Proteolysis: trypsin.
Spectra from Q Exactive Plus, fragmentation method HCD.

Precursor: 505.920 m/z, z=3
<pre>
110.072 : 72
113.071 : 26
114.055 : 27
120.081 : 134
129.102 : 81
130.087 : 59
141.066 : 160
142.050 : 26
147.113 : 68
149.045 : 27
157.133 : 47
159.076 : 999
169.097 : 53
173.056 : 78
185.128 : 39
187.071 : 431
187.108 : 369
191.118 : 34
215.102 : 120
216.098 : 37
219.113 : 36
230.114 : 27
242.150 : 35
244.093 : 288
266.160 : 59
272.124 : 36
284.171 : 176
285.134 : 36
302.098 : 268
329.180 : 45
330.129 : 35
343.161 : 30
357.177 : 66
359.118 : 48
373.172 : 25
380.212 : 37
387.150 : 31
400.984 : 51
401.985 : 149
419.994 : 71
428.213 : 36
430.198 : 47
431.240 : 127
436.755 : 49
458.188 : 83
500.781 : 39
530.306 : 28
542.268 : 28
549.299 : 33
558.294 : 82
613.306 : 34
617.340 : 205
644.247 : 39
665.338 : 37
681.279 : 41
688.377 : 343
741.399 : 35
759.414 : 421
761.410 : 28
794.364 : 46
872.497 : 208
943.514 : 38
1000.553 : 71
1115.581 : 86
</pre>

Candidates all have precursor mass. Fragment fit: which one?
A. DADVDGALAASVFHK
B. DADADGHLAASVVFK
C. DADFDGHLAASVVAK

Candidate A, DADVDGALAASVFHK.

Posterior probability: 99%
Fragment matches:
147.113  y1 +K
284.171  y2 +H
431.240  y3 +F
530.306  y4 +V
617.340  y5 +S
688.377  y6 +A
759.414  y7 +A
380.212  y7++
872.497  y8 +L
436.755  y8++
1000.553  y10 +GA
500.781  y10++
1115.581  y11 +D
558.294  y11++
665.338  y13++ +DV
187.071  b2 +DA
302.098  b3 +D
644.247  b7
129.102  y1-H2O
130.087  y1-NH3
266.160  y2-H2O
741.399  y7-H2O
159.076  a2
157.133  internal AL-CO
169.097  internal SV-H2O
173.056  internal DG
185.128  internal AL
187.108  internal SV
215.102  internal DV
230.114  internal AAS
242.150  internal GAL
244.093  internal DGA
272.124  internal VDG
285.134  internal FH
329.180  internal AASV
330.129  internal DVD
343.161  internal VDGA
357.177  internal DGAL
387.150  internal DVDG
110.072  imm H
120.081  imm F